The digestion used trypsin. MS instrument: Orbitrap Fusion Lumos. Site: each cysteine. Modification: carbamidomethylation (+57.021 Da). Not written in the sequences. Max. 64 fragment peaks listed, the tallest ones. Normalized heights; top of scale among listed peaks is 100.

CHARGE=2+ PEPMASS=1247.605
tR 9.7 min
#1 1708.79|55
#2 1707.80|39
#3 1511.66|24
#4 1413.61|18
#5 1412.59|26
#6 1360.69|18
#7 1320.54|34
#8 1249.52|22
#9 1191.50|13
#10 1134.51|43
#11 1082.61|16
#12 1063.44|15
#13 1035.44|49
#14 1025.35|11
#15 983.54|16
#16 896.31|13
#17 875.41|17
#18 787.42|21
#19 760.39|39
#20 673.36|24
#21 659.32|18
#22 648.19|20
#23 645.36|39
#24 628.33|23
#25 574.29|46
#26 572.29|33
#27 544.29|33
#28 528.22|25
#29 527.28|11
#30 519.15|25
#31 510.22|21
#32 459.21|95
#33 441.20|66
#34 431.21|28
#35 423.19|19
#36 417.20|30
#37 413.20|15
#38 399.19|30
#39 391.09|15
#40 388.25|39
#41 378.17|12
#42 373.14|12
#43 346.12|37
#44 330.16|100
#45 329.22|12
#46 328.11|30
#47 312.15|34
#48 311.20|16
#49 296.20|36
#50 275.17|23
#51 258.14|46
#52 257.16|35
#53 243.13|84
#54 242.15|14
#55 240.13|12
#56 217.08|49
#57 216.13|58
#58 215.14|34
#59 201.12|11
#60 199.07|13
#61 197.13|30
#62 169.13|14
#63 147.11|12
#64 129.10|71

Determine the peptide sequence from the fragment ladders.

Neutral precursor mass: 2493.195 Da, from m/z 1247.605 at charge 2+.

y series, C-terminal end first, starting from the mass of water plus a proton (19.018):
y1 147.11: +128.09 = K
y2 275.17: +128.06 = Q
y3 388.25: +113.08 = L/I
y5 645.36: +257.11 = tentatively A + W, or E + Q, order unknown
y6 760.39: +115.03 = D
y7 875.41: +115.02 = D
y8 1035.44: +160.03 = C(+57.02)
y9 1134.51: +99.07 = V
y10 1249.52: +115.01 = D
y11 1412.59: +163.07 = Y
y12 1511.66: +99.07 = V
y14 1707.80: +196.14 = tentatively P + V, order unknown
The whole peptide (MH+) lies 786.40 above the last y ion, matching an unassigned stretch

b series | from N-terminus | start H+ (1.007):
b2 243.13: +242.12 = tentatively E + L/I, or K + N, order unknown
b3 330.16: +87.03 = S
b4 459.21: +129.05 = E
b5 572.29: +113.08 = L/I
b6 659.32: +87.03 = S
b7 787.42: +128.10 = K
b9 983.54: +196.12 = tentatively P + V, order unknown
b10 1082.61: +99.07 = V
b12 1360.69: +278.08 = tentatively D + Y, or M + M(+15.99), order unknown

Result: {242.12}SELSK{196.12}VYDVCDD{257.11}LQK, incomplete where a mass is shown. I and L are not distinguished.

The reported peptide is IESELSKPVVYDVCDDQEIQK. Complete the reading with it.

242.12 Da is IE, whose residues add up to 242.127.
196.12 Da is PV, whose residues add up to 196.121.
257.11 Da is QE, whose residues add up to 257.101.
Peptide mass: 2493.194 Da (calculated).

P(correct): 0.99
Assigned peaks:
| m/z | ion |
|---|---|
| 147.11 | y1 |
| 275.17 | y2 |
| 388.25 | y3 |
| 645.36 | y5 |
| 760.39 | y6 |
| 875.41 | y7 |
| 1035.44 | y8 |
| 1134.51 | y9 |
| 1249.52 | y10 |
| 1412.59 | y11 |
| 1511.66 | y12 |
| 1707.80 | y14 |
| 243.13 | b2 |
| 330.16 | b3 |
| 459.21 | b4 |
| 572.29 | b5 |
| 659.32 | b6 |
| 787.42 | b7 |
| 983.54 | b9 |
| 1082.61 | b10 |
| 1360.69 | b12 |
| 129.10 | y1-H2O |
| 257.16 | y2-H2O |
| 258.14 | y2-NH3 |
| 628.33 | y5-NH3 |
| 312.15 | b3-H2O |
| 441.20 | b4-H2O |
| 215.14 | a2 |
| 431.21 | a4 |
| 544.29 | a5 |
| 169.13 | internal PV-CO |
| 197.13 | internal PV |
| 199.07 | internal ES-H2O |
| 201.12 | internal LS |
| 216.13 | internal SK |
| 217.08 | internal ES |
| 242.15 | internal IQ |
| 296.20 | internal PVV |
| 328.11 | internal ESE-H2O |
| 329.22 | internal LSK |
| 346.12 | internal ESE |
| 373.14 | internal DQE |
| 378.17 | internal VYD |
| 391.09 | internal CDD |
| 417.20 | internal SELS |
| 519.15 | internal CDDQ |
| 574.29 | internal PVVYD |
| 673.36 | internal PVVYDV |
| 1708.79 | y14 13C |